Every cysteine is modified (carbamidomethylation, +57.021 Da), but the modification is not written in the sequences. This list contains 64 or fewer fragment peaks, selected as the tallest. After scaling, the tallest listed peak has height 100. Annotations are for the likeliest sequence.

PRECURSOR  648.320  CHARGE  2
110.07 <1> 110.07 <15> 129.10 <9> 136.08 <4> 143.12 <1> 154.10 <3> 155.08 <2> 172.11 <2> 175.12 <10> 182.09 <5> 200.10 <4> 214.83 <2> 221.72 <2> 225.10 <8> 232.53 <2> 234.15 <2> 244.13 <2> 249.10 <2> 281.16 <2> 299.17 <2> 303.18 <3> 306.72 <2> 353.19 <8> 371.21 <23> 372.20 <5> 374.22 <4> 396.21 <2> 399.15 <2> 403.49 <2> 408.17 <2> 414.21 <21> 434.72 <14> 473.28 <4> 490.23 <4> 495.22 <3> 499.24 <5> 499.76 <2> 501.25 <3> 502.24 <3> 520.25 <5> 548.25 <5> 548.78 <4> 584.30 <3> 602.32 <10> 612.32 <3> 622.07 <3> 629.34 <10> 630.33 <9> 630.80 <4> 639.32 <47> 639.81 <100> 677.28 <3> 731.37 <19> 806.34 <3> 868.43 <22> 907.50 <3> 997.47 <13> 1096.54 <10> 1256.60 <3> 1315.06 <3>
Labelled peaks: y1 = 175.12 | y2 = 303.18 | y3 = 374.22 | y4 = 473.28 | y5 = 602.32 | y6 = 731.37 | y7 = 868.43 | y7^2 = 434.72 | y8 = 997.47 | y8^2 = 499.24 | y9 = 1096.54 | y9^2 = 548.78 | y10^2 = 584.30 | b2 = 200.10 | b3 = 299.17 | y8-18^2 = 490.23 | b2-18 = 182.09 | b3-18 = 281.16 | b5-17 = 548.25 | b7-17 = 806.34 | a2 = 172.11 | precursor-18^2 = 639.32 | precursor-17^2 = 639.81 | int. VEHE = 495.22 | immonium H = 110.07
Suggested sequence: QAVEHEEVAQR - 0.90
Modified residues: none; Chemical formula: C53H86N18O20; Cleavages seen: 10 of 10; From protein: Transmembrane and coiled-coil domain-containing protein 3 (TMCO3, Q6UWJ1); Residues: 21-31; Protein's organism: Homo sapiens; Observed mass: 1294.625 Da; Stretches of unproven order: none

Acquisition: Sampled organism(s): Homo sapiens. Acquired with HCD fragmentation.